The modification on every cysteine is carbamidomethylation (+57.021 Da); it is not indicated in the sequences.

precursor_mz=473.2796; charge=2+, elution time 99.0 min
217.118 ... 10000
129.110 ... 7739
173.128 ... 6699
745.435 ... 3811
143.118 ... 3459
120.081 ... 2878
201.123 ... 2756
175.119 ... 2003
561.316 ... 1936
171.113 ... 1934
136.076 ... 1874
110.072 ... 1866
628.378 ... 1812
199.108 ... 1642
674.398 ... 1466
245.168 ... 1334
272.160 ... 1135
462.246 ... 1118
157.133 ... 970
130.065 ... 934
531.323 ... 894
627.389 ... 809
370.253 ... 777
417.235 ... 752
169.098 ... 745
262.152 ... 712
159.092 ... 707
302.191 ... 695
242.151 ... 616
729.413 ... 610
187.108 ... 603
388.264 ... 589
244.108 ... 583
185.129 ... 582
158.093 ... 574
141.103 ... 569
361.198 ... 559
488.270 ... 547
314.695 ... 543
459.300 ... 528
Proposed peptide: SLALVTWR (near certain)
Elemental formula: C44H72N12O11
Theoretical neutral mass: 944.5444 Da
Intensity explained: 32%
Cleavages seen: 6 of 7
Precursor neutral mass: 944.545 Da
Cleavage: one end was not made by the enzyme
Labelled peaks: 158.093 -> y1-NH3 | 159.092 -> imm. W | 173.128 -> a2 | 175.119 -> y1 | 201.123 -> b2 | 272.160 -> b3 | 361.198 -> y2 | 462.246 -> y3 | 561.316 -> y4 | 674.398 -> y5 | 745.435 -> y6

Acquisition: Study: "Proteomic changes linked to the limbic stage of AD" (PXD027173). Taxon: Homo sapiens. The sample: material: brain tissue, entorhinal cortex; clinical group: Alzheimer's disease (Braak stage III-IV); extract: NAS-d3 chemical acetylation, unenriched peptides (global proteome and acetylome). Proteins were cut into peptides with trypsin. Run on Q Exactive HF, fragmented with HCD.